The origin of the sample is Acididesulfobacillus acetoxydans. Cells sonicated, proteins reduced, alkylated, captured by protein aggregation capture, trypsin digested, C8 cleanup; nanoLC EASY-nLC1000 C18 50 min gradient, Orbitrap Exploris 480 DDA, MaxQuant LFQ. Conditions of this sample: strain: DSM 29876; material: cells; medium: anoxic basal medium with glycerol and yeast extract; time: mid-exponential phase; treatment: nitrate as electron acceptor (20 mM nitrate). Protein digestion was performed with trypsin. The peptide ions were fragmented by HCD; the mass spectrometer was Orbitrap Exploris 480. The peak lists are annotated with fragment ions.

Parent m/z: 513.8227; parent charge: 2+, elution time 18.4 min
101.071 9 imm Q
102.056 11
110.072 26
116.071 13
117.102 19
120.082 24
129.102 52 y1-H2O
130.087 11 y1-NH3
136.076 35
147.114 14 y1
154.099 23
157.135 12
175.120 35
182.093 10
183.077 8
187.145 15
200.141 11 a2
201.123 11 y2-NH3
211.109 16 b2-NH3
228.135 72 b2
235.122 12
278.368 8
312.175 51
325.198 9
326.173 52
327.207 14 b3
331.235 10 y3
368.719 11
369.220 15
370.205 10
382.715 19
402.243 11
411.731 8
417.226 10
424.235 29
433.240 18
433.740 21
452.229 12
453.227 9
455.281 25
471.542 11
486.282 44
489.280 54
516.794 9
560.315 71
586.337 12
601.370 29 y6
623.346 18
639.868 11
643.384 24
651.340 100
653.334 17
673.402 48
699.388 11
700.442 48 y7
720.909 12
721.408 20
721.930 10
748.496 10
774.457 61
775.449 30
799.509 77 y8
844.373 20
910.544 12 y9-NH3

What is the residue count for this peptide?
Residues: 10.

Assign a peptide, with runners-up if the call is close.
VQVVGNVLAK
Estimated confidence: 99%
Other contenders: none in contention

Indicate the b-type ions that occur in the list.
b2 and b3.

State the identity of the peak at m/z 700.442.
The peak at m/z 700.442 is y7: the last 7 residues (VGNVLAK), charge 1+.

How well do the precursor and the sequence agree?
Compared with the calculated m/z (513.8189), the error amounts to +7.3 ppm.